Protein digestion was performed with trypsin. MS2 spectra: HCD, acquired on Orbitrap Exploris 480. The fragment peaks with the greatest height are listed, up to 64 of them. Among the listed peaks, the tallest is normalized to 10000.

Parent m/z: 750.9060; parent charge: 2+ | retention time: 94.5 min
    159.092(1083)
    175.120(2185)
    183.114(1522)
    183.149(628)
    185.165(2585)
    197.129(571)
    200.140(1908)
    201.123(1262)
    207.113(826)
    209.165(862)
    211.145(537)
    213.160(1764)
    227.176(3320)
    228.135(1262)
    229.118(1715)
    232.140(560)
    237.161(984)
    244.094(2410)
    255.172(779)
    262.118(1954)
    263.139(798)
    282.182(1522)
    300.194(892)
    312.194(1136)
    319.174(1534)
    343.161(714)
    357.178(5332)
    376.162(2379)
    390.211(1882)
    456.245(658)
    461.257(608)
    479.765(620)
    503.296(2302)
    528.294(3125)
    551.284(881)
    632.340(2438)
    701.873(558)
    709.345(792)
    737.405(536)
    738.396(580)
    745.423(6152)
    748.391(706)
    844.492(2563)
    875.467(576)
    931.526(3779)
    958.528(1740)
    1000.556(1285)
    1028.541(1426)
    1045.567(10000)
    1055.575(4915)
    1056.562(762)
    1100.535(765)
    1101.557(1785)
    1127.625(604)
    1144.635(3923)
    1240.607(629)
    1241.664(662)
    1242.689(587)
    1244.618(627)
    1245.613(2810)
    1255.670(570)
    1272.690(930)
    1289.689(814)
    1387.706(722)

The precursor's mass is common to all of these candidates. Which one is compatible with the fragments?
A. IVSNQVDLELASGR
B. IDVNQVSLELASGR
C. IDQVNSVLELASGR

Chosen: C (IDQVNSVLELASGR). How many b and y ions does each candidate match? 10 for A, 11 for B and 15 for C.

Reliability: very strong
Ions assigned: 1045.57: y10 | 745.42: y7 | 357.18: b3 | 1144.64: y11 | 931.53: y9 | 844.49: y8 | 632.34: y6 | 244.09: int DQ | 503.30: y5 | 175.12: y1 | 200.14: int QV-CO | 390.21: y4 | 229.12: b2 | 319.17: y3 | 1028.54: y10-NH3 | 201.12: a2 | 228.14: int QV | 1272.69: y12 | 343.16: int DQV | 456.25: b4 | 1255.67: y12-NH3 | 232.14: y2
Probably co-isolated: VISFPPITNADVTK, 2+, precursor 751.42. Ions: 213.16: b2 | 300.19: b3 | 748.39: y7 | 958.53: y9 | 1055.58: y10